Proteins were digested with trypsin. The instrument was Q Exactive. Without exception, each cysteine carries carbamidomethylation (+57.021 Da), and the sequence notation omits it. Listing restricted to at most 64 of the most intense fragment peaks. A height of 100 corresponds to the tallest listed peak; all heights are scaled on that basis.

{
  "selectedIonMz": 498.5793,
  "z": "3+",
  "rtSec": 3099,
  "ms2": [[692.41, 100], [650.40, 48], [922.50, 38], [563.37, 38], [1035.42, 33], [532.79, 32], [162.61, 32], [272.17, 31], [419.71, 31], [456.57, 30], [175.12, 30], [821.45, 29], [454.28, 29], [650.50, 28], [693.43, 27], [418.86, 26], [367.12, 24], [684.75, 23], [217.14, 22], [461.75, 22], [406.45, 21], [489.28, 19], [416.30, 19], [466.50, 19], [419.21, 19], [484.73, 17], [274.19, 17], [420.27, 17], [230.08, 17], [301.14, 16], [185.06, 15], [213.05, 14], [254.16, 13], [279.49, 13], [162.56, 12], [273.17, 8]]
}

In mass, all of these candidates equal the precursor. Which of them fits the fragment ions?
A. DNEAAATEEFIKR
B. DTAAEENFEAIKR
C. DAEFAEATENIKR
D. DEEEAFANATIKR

A - DNEAAATEEFIKR. Number of matched b and y ions: 9 for A, 2 for B, 2 for C and 2 for D.

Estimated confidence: firm, 99%
Interpreted peaks: 692.41 -> y5, 922.50 -> y7, 563.37 -> y4, 532.79 -> y9++, 175.12 -> y1, 821.45 -> y6, 461.75 -> y7++, 416.30 -> y3, 230.08 -> b2, 213.05 -> b2-NH3